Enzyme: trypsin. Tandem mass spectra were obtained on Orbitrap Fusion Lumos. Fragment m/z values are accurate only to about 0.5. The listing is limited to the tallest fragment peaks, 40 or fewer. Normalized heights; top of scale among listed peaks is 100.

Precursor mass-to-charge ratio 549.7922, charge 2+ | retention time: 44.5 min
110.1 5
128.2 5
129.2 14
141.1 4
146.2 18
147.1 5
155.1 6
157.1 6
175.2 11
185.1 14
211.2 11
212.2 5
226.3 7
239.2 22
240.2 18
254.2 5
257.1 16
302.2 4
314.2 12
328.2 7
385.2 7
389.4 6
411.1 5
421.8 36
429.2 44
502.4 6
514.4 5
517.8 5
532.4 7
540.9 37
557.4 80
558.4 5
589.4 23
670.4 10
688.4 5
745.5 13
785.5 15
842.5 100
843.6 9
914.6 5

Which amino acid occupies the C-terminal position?
Residue: arginine (R).

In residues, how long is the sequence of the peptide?
Peptide length = 10 residues.

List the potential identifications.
{"(+26.02)-TGEDIPITAR": 0.85}

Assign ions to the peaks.
y_5+: 557.4
b_4+: 429.2
precursor-H2O++: 540.9
y_7+: 785.5
b_2+: 185.1
b_3+: 314.2
y_1+: 175.2
y_6+: 670.4
y_8+: 914.6
b_1+: 128.2
b_4-H2O+: 411.1
a_5+: 514.4
y_5+ isotope: 558.4

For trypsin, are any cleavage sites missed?
None present.

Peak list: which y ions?
y1, y5, y6, y7 and y8.